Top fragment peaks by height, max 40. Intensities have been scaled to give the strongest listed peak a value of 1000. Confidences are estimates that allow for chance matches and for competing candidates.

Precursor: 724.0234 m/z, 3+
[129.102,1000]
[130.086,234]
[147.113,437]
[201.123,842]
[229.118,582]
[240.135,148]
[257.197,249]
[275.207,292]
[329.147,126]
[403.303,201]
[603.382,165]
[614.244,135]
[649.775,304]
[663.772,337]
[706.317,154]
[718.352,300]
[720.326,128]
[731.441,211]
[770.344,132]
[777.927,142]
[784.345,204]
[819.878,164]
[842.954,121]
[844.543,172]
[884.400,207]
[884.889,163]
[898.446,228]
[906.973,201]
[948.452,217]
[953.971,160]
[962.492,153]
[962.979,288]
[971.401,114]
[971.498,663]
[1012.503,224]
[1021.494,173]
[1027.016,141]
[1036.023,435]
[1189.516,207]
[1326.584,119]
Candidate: VEEEEERC(cam)QHLQAEKKK - 99%
Error: -0.0 ppm; Intensity explained: 52%; Bonds covered: 7 of 16; From protein: Myosin-9 (MYH9, P35579); Species: Homo sapiens; Observed mass: 2169.048 Da; Residues whose order the peaks leave open: V1-E2, E3-H10, A13-E14
Interpreted peaks: 129.102 y1-H2O, 130.086 y1-NH3, 147.113 y1, 201.123 a2, 229.118 b2, 257.197 y2-H2O, 275.207 y2, 329.147 internal QAE, 403.303 y3, 603.382 y5, 663.772 b10++, 718.352 precursor-NH3+++, 731.441 y6, 784.345 b12++, 898.446 y14-NH3++

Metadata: Taxon: Homo sapiens. Conditions of this sample: clinical group: histologically normal; time: fetal; material: gut; extract: basic reversed-phase peptide fractionation; method: basic reversed-phase fractionation, LTQ Orbitrap Elite; fraction: 04. Proteolytic enzyme: trypsin. MS/MS fragmentation: HCD.